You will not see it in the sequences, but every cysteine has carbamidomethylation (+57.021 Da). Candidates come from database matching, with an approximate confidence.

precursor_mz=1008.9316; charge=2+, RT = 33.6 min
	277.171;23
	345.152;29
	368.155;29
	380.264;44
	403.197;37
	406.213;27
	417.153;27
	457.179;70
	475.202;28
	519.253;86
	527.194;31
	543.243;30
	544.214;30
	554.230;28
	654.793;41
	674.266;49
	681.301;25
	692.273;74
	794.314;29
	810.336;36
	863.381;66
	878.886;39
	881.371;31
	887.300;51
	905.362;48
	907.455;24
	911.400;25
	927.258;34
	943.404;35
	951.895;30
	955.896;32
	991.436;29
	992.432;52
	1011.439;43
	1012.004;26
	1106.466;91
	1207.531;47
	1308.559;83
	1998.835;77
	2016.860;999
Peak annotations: 519.25 y4; 863.38 y8; 992.43 y9; 1106.47 y10; 1207.53 y11; 1308.56 y12; 654.79 y12++; 951.90 y18++; 475.20 b5; 810.34 b8; 911.40 b9; 943.40 y18-NH3++; 457.18 b5-H2O; 544.21 b6-H2O; 692.27 b7-NH3; 2016.86 precursor
Peptide call: NAASMSFTTNEDTGANETR
Probability correct: 0.90
Modified residues: none
Chemical formula: C79H125N25O35S
Calculated mass: 2015.8491 Da
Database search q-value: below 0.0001
Precursor neutral mass: 2015.849 Da
Residues the ladder does not order: A2-M5, S6-F7, D12-A15, N16-R19

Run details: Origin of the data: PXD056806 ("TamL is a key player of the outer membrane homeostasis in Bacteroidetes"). Sample: Flavobacterium johnsoniae. The study asks what the TamA-like lipoprotein TamL does in the Bacteroidota Flavobacterium johnsoniae, using an IPTG-controlled TamL depletion strain. Cells were grown with IPTG (TamL expressed) or without it (TamL depleted), and outer membrane fractions and outer membrane vesicles were compared by label-free proteomics, with lipidomics and pull-downs as further analyses. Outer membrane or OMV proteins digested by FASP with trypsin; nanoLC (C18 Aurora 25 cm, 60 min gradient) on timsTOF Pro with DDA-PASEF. Experimental condition: medium: CYE medium. enzyme=trypsin. Acquired on timsTOF Pro.